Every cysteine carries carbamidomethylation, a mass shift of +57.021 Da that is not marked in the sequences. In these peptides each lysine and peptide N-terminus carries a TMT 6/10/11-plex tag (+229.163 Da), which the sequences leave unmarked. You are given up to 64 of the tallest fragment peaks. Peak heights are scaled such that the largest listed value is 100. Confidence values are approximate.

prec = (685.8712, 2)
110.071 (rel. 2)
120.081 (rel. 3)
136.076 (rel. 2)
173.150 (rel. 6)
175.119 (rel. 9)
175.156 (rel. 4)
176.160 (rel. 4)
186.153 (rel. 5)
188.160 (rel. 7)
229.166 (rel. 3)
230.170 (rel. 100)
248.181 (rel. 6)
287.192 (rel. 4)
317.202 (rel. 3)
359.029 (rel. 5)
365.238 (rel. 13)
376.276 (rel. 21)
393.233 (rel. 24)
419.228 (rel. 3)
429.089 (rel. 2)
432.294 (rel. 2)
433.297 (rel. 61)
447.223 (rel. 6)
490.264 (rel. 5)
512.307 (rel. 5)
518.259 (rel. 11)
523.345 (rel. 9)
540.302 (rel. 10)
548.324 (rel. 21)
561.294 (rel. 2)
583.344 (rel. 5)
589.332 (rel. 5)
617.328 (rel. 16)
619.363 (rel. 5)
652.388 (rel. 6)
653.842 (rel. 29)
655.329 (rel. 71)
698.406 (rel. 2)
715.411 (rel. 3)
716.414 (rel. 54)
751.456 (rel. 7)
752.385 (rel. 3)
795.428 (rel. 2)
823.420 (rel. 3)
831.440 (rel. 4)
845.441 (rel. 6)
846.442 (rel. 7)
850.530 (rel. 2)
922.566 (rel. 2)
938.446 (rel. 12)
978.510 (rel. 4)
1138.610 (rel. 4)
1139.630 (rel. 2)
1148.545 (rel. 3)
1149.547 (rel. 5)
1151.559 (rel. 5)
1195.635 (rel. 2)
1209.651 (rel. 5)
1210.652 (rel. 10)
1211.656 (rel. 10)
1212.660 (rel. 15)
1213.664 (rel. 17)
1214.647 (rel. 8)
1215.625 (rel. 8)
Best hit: YFDPAN[+0.9840]GK (0.99)
Molecular formula: C58[13C]8H97N11[15N]2O18 | Calculated monoisotopic mass: 1369.7284 Da | Explained intensity: 59% | Protein match: Elongation factor 2 (Eef2, P05197) | Position in protein: 265-272 | Observed mass: 1369.728 Da | Order taken from the database: none
Ion assignments:
110.071 (rel. 2) = ?
120.081 (rel. 3) = imm F
136.076 (rel. 2) = imm Y
173.150 (rel. 6) = ?
175.119 (rel. 9) = ?
175.156 (rel. 4) = ?
176.160 (rel. 4) = ?
186.153 (rel. 5) = ?
188.160 (rel. 7) = ?
229.166 (rel. 3) = ?
230.170 (rel. 100) = cleaved tag
248.181 (rel. 6) = ?
287.192 (rel. 4) = ?
317.202 (rel. 3) = ?
359.029 (rel. 5) = ?
365.238 (rel. 13) = a1
376.276 (rel. 21) = y1
393.233 (rel. 24) = b1
419.228 (rel. 3) = ?
429.089 (rel. 2) = ?
432.294 (rel. 2) = ?
433.297 (rel. 61) = y2
447.223 (rel. 6) = ?
490.264 (rel. 5) = ?
512.307 (rel. 5) = a2
518.259 (rel. 11) = ?
523.345 (rel. 9) = ?
540.302 (rel. 10) = b2
548.324 (rel. 21) = y3
561.294 (rel. 2) = ?
583.344 (rel. 5) = ?
589.332 (rel. 5) = ?
617.328 (rel. 16) = ?
619.363 (rel. 5) = y4
652.388 (rel. 6) = ?
653.842 (rel. 29) = ?
655.329 (rel. 71) = b3
698.406 (rel. 2) = ?
715.411 (rel. 3) = ?
716.414 (rel. 54) = y5
751.456 (rel. 7) = ?
752.385 (rel. 3) = b4
795.428 (rel. 2) = a5
823.420 (rel. 3) = b5
831.440 (rel. 4) = y6
845.441 (rel. 6) = ?
846.442 (rel. 7) = ?
850.530 (rel. 2) = ?
922.566 (rel. 2) = ?
938.446 (rel. 12) = b6
978.510 (rel. 4) = y7
1138.610 (rel. 4) = ?
1139.630 (rel. 2) = ?
1148.545 (rel. 3) = ?
1149.547 (rel. 5) = ?
1151.559 (rel. 5) = ?
1195.635 (rel. 2) = ?
1209.651 (rel. 5) = ?
1210.652 (rel. 10) = ?
1211.656 (rel. 10) = ?
1212.660 (rel. 15) = ?
1213.664 (rel. 17) = ?
1214.647 (rel. 8) = ?
1215.625 (rel. 8) = ?

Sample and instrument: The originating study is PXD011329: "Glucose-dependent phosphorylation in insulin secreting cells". Derived from Rattus norvegicus. Recorded for this sample: strain: INS-1E; material: cell lysate; medium: Krebs-Ringer bicarbonate HEPES buffer; multiplexed conditions: high glucose 16.7 mM and low glucose 2.5 mM at 5, 30 and 60 min. The digesting enzyme was trypsin. Mass spectrometer: LTQ Orbitrap Elite.